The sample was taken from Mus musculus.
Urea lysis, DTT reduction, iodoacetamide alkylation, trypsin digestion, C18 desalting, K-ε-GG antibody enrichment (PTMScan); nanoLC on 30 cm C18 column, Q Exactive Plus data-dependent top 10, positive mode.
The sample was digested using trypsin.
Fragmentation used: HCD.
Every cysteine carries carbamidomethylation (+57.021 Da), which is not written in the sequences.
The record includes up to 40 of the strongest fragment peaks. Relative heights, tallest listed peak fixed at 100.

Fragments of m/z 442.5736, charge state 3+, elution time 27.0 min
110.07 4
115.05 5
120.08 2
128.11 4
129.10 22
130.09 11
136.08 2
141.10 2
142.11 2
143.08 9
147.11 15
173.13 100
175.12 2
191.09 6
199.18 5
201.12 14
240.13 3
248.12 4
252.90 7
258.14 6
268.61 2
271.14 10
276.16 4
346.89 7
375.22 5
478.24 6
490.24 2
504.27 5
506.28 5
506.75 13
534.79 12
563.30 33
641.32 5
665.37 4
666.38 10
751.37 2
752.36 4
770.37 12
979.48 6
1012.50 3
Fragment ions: 147.11 -> y1, 276.16 -> y2, 375.22 -> y3, 504.27 -> y4, 641.32 -> y5, 770.37 -> y6, 1012.50 -> y7, 506.75 -> y7++, 563.30 -> y8++, 201.12 -> b2, 129.10 -> y1-H2O, 130.09 -> y1-NH3, 258.14 -> y2-H2O, 752.36 -> y6-H2O, 173.13 -> a2, 110.07 -> imm(H)
Leading candidate: SLLK[+114.0429]EHEVEK
Probability correct: 0.99
Modifications: a diglycine remnant of ubiquitin on K4 | Calculated mass: 1324.6987 Da | Precursor mass error: +0.2 ppm | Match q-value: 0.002 | From protein: Vacuolar protein sorting-associated protein 33A (Vps33a, Q9D2N9) | Organism: Mus musculus | Measured neutral mass: 1324.699 Da | Cleavage: one end was not made by the enzyme